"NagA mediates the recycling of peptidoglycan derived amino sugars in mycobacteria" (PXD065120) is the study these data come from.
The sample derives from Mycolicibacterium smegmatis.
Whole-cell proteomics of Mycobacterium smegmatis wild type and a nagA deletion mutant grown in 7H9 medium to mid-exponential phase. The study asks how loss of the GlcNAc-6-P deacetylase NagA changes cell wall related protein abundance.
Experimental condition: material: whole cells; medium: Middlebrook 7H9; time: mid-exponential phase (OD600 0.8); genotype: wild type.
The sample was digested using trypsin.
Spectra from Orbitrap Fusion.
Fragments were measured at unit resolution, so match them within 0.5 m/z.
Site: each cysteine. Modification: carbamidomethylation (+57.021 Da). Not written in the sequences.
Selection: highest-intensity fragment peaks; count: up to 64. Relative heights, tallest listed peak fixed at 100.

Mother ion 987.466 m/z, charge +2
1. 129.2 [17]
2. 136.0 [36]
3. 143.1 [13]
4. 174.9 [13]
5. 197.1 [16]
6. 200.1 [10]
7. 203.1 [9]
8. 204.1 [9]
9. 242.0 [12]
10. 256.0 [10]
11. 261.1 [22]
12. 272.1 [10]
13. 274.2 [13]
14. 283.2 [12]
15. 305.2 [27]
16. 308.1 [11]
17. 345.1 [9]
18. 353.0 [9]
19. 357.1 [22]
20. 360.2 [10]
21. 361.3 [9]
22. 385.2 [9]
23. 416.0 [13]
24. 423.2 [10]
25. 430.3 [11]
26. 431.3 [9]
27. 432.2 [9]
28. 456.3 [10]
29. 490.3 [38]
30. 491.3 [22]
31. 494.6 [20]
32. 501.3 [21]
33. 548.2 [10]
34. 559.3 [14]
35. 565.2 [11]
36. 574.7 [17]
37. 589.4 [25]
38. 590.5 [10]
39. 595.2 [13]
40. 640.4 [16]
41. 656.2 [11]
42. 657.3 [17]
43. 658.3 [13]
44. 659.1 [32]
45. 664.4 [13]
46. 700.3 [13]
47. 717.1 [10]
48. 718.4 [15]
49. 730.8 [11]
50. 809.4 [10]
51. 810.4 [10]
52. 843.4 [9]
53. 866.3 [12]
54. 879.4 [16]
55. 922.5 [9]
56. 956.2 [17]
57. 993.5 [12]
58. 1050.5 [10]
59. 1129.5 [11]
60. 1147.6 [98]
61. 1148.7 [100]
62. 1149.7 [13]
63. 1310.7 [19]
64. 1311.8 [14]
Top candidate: AAVDSGYYPGQFQVGQTGK isolated at M+1
Confidence: 0.90
Calculated monoisotopic mass: 1971.9327 Da
Share of listed intensity explained: 23%
Measured neutral mass: 1972.917 Da (M+1 peak)
Residues the ladder does not order: S5-G6, Y8-Q13, G15-Q16, T17-K19
Annotated peaks:
1. 129.2 [17] y1-18
2. 136.0 [36] immonium Y
3. 143.1 [13] b2
4. 174.9 [13] ?
5. 197.1 [16] ?
6. 200.1 [10] ?
7. 203.1 [9] ?
8. 204.1 [9] ?
9. 242.0 [12] b3
10. 256.0 [10] ?
11. 261.1 [22] ?
12. 272.1 [10] ?
13. 274.2 [13] ?
14. 283.2 [12] ?
15. 305.2 [27] y3
16. 308.1 [11] ?
17. 345.1 [9] ?
18. 353.0 [9] ?
19. 357.1 [22] b4
20. 360.2 [10] ?
21. 361.3 [9] ?
22. 385.2 [9] ?
23. 416.0 [13] ?
24. 423.2 [10] ?
25. 430.3 [11] ?
26. 431.3 [9] ?
27. 432.2 [9] ?
28. 456.3 [10] ?
29. 490.3 [38] y5
30. 491.3 [22] ?
31. 494.6 [20] ?
32. 501.3 [21] b6
33. 548.2 [10] ?
34. 559.3 [14] ?
35. 565.2 [11] ?
36. 574.7 [17] ?
37. 589.4 [25] y6
38. 590.5 [10] y6 isotope
39. 595.2 [13] ?
40. 640.4 [16] ?
41. 656.2 [11] ?
42. 657.3 [17] ?
43. 658.3 [13] ?
44. 659.1 [32] ?
45. 664.4 [13] b7
46. 700.3 [13] ?
47. 717.1 [10] ?
48. 718.4 [15] ?
49. 730.8 [11] ?
50. 809.4 [10] b8-18
51. 810.4 [10] ?
52. 843.4 [9] ?
53. 866.3 [12] ?
54. 879.4 [16] ?
55. 922.5 [9] ?
56. 956.2 [17] ?
57. 993.5 [12] ?
58. 1050.5 [10] ?
59. 1129.5 [11] y11-17
60. 1147.6 [98] ?
61. 1148.7 [100] ?
62. 1149.7 [13] ?
63. 1310.7 [19] ?
64. 1311.8 [14] ?